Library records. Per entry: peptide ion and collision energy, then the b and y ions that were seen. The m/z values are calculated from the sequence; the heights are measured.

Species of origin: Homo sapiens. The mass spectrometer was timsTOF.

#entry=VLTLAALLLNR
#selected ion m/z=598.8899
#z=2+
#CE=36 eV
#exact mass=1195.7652
# Mass,height,ion
314.207,0.57,b3
402.246,0.52,y3
515.330,0.16,y4
569.366,0.32,b6
628.414,0.53,y5
699.451,0.85,y6
770.488,1.00,y7
883.572,0.24,y8
984.620,0.41,y9
$$$$

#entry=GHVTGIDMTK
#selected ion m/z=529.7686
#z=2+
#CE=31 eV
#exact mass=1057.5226
# Mass,height,ion
248.160,0.42,y2
379.201,0.49,y3
395.204,0.30,b4
494.228,0.67,y4
565.309,0.46,b6
664.333,0.54,y6
680.336,0.21,b7
765.381,0.82,y7
811.377,1.00,b8
864.450,0.65,y8
$$$$

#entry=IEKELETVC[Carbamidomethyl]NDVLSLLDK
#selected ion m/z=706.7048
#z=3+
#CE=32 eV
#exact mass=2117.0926
# Mass,height,ion
262.140,0.48,y2
344.716,0.60,y6^2+
371.229,0.13,b3
422.227,0.55,b7^2+
488.308,0.23,y4
575.340,0.19,y5
588.800,0.47,y10^2+
613.356,0.44,b5
638.334,0.13,y11^2+
666.311,0.42,b11^2+
688.424,1.00,y6
688.858,0.73,y12^2+
715.845,0.60,b12^2+
742.398,0.29,b6
753.379,0.45,y13^2+
787.492,0.29,y7
843.446,0.34,b7
902.519,0.53,y8
938.490,0.28,y16^2+
942.514,0.64,b8
986.501,0.32,b17^2+
1003.012,0.45,y17^2+
1016.562,0.27,y9
1102.545,0.27,b9
1176.593,0.24,y10
1275.661,0.18,y11
$$$$